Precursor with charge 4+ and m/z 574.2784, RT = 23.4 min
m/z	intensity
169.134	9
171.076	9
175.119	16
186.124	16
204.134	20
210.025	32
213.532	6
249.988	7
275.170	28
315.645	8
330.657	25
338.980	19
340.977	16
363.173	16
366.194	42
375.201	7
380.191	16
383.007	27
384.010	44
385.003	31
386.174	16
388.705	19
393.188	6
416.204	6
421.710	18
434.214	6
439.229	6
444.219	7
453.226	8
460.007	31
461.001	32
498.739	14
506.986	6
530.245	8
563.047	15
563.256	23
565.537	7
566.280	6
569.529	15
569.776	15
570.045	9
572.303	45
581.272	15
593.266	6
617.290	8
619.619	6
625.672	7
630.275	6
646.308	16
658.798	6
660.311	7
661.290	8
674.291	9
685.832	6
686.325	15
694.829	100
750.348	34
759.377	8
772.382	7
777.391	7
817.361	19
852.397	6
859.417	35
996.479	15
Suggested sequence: EGKHEPVQPSAHHSAEPAEAGK via the M+1 peak - high, 90%
Mods: none
Chemical formula: C97H149N31O34
Monoisotopic mass: 2292.0883 Da
Cleavages seen: 11 of 21
From protein: Methyl-CpG-binding protein 2 (MECP2, P51608)
Position in protein: 40-61
Measured neutral mass: 2293.084 Da (M+1 peak)
Residues whose order the peaks leave open: E1-K3, H4-E5, P6-V7, S10-H12, A15-E16, P17-E19, G21-K22
Labelled peaks:
204.134: y2 +GK
275.170: y3 +A
572.303: y6 +PAE
772.382: y8 +AE
859.417: y9 +S
996.479: y10 +H
498.739: y10 2+
646.308: y13 2+ +SAH
694.829: y14 2+ +P
660.311: y19 3+
581.272: b5
777.391: b7 +PV
453.226: b8 2+ +Q
186.124: y2-H2O
685.832: y14-H2O 2+
686.325: y14-NH3 2+
750.348: y15-NH3 2+
434.214: b4-H2O
563.256: b5-H2O
661.290: b6-NH3
330.657: b6-H2O 2+
759.377: b7-H2O
380.191: b7-H2O 2+
444.219: b8-H2O 2+
852.397: b16-H2O 2+
569.529: prec-H2O 4+
569.776: prec-NH3 4+
393.188: PSAH internal
530.245: PSAHH internal

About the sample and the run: This one is from Homo sapiens. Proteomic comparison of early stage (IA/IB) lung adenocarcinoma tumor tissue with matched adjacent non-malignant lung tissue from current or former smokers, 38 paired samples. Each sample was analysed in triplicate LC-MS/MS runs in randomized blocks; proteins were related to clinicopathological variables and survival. Recorded for this sample: material: lung tissue; clinical group: lung adenocarcinoma tumor; method: nanoLC-MS/MS, Q Exactive Plus, data-dependent, label-free. The digestion used trypsin. Ion dissociation was performed by HCD.